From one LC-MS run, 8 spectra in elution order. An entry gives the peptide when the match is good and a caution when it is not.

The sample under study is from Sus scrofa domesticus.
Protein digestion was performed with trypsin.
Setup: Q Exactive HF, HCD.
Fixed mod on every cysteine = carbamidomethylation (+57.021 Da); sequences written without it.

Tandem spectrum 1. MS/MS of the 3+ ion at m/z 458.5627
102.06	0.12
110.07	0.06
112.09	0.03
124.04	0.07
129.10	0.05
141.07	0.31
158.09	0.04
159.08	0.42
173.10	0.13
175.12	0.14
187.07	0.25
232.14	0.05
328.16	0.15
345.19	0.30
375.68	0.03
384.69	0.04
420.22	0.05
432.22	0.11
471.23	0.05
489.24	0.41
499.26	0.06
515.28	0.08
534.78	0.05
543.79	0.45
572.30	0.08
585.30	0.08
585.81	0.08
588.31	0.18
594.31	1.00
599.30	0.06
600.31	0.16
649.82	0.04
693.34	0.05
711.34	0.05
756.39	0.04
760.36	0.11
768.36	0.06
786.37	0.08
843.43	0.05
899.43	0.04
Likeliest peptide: GETGLRGDVGSP(+15.99)GR
P(correct): 0.90
PTMs: oxidation on P12 | Formula: C54H92N20O22 | Protein: Alpha2 chain of type I collagen (COL1A2, A0A1S7J1Y9)
Explained peaks: immonium E 102.06 | immonium R-17 112.09 | y1-17 158.09 | a2 159.08 | y3^2 173.10 | y1 175.12 | b2 187.07 | y2 232.14 | y3-17 328.16 | y3 345.19 | b8-18^2 384.69 | y4 432.22 | y5-18 471.23 | y5 489.24 | y10^2 515.28 | y11-18^2 534.78 | y11^2 543.79 | y12-18^2 585.30 | y12-18^2 M+1 585.81 | y6 588.31 | y12^2 594.31 | y13-18^2 649.82 | y8 760.36 | b8-18 768.36 | b8 786.37 | y9-17 899.43

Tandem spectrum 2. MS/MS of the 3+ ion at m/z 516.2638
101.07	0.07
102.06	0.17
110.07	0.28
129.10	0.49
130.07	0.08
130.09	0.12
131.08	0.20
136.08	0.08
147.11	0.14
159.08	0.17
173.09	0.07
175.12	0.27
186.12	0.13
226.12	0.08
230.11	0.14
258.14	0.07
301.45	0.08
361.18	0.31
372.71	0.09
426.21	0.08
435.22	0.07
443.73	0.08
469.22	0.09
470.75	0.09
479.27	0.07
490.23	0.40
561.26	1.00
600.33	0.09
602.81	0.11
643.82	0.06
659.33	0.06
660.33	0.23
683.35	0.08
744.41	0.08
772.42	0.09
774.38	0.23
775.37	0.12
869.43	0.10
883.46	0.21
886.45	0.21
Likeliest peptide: RKWETANVAEGER isolated at M+1
P(correct): 0.99
PTMs: none | Formula: C65H104N22O22
Explained peaks: immonium E 102.06 | internal TA 173.09 | y1 175.12 | y3 361.18 | b7-17^2 435.22 | b7^2 443.73 | y4 490.23 | y5 561.26 | b4 600.33 | y6 660.33 | a6 744.41 | b6 772.42 | y7 774.38 | b7-17 869.43 | b7 886.45

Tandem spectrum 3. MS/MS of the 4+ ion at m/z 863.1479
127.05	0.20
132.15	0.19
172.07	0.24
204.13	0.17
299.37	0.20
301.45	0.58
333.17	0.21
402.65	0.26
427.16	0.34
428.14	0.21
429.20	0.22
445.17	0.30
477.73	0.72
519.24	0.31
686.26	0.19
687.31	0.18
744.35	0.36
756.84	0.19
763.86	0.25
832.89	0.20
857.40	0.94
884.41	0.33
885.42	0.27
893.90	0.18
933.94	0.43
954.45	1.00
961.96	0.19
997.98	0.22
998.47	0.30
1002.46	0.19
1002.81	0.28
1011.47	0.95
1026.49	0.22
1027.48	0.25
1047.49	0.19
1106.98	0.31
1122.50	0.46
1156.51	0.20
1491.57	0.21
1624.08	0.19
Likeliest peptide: GNSGEP(+15.99)GAP(+15.99)GSKGDTGAKGEP(+15.99)GPTGVQGPP(+15.99)GPAGEEGK
P(correct): 0.35
Other candidates: something else (0.65)
Explained peaks: b2 172.07 | y2 204.13 | y3 333.17 | b5-18 427.16 | b5-17 428.14 | y9^2 429.20 | b5 445.17 | y10^2 477.73 | y5 519.24 | b8 686.26 | y8 744.35 | y9 857.40 | y29^3 884.41 | b20^2 893.90 | y10 954.45 | y33^3 1002.46 | y11 1011.47 | b23^2 1027.48 | y12-17 1122.50

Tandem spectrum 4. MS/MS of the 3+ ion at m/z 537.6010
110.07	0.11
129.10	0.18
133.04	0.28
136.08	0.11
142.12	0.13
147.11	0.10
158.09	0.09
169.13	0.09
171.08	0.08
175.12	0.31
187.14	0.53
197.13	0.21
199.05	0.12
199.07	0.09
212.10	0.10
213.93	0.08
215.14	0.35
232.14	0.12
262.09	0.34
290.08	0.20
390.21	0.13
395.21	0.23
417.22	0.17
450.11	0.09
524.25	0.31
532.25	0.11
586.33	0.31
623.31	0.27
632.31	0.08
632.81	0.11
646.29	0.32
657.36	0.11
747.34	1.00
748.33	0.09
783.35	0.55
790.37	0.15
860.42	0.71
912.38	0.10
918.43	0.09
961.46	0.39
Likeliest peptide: NNIHCNTVAPVAGSR isolated at M+1
P(correct): 0.80
Other candidates: something else (0.20)
Explained peaks: immonium H 110.07 | immonium C(cam) 133.04 | y1-17 158.09 | y1 175.12 | y4 390.21 | y6 586.33 | y7 657.36

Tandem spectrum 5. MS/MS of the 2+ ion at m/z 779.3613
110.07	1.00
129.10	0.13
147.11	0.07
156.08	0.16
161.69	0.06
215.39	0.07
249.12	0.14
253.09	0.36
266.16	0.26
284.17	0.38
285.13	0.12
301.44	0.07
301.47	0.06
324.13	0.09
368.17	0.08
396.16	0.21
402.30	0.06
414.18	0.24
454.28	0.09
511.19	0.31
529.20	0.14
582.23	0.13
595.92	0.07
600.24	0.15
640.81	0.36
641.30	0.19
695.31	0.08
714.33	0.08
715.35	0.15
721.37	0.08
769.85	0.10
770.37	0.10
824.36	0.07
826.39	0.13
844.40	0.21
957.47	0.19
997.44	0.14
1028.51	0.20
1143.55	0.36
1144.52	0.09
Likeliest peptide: EFHDAIECTGIHK isolated at M+1
P(correct): 0.99
PTMs: only the fixed ones | Formula: C67H101N19O22S
Explained peaks: immonium H 110.07 | y1-18 129.10 | y1 147.11 | a2 249.12 | internal HD 253.09 | y2-18 266.16 | y2 284.17 | internal FH 285.13 | internal HDA 324.13 | b3-18 396.16 | b3 414.18 | y4 454.28 | b4-18 511.19 | b4 529.20 | b5-18 582.23 | b5 600.24 | y11^2 640.81 | b6-18 695.31 | y12^2 714.33 | y6 715.35 | precursor-18^2 769.85 | b7-18 824.36 | y7-18 826.39 | y7 844.40 | y8 957.47 | y9 1028.51 | y10 1143.55

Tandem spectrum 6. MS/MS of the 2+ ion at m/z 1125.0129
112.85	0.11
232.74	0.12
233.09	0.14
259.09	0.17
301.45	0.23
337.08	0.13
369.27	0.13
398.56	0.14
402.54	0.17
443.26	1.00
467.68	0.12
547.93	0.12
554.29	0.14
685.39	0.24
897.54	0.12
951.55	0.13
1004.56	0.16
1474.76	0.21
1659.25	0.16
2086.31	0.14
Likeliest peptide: EMEEESTDDN(+0.98)GILVLEPAQK isolated at M+1
P(correct): 0.60
Other candidates: something else (0.40)
Explained peaks: a2 233.09 | internal EE 259.09 | y4 443.26 | y5-18 554.29 | y6 685.39 | y8 897.54

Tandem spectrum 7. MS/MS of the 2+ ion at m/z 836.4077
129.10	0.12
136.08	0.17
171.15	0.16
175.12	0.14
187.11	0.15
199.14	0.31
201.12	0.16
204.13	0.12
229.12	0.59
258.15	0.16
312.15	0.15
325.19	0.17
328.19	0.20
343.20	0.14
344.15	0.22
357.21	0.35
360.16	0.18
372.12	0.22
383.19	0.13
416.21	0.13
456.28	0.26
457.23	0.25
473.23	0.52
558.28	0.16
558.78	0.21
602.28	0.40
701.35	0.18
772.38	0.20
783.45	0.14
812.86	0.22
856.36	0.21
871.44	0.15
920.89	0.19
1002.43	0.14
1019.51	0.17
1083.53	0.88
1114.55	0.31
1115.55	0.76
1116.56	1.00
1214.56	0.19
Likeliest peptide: LDVEMPDVAVEGPDGK isolated at M+1
P(correct): 0.90
PTMs: none | Formula: C71H115N17O27S
Explained peaks: y1-18 129.10 | y2-17 187.11 | a2 201.12 | y2 204.13 | b2 229.12 | internal PDV 312.15 | b3 328.19 | internal DVE 344.15 | internal VEM 360.16 | internal PDVA 383.19 | y4 416.21 | b4 457.23 | y5 473.23 | y6 602.28 | y7 701.35 | y8 772.38 | y9 871.44 | y11 1083.53 | y12 1214.56

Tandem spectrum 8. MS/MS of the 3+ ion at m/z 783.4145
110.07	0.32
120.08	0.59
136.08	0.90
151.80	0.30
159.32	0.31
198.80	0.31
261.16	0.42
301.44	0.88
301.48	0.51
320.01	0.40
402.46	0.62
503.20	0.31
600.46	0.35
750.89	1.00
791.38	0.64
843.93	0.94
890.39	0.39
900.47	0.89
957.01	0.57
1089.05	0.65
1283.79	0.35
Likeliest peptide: VAYTLLWPLRDLDTGEEVTR isolated at M+1
P(correct): 0.90
PTMs: none | Formula: C106H167N27O33
Explained peaks: immonium Y 136.08 | y13^2 750.89 | y7 791.38 | y14^2 843.93 | y15^2 900.47 | y16^2 957.01 | y18^2 1089.05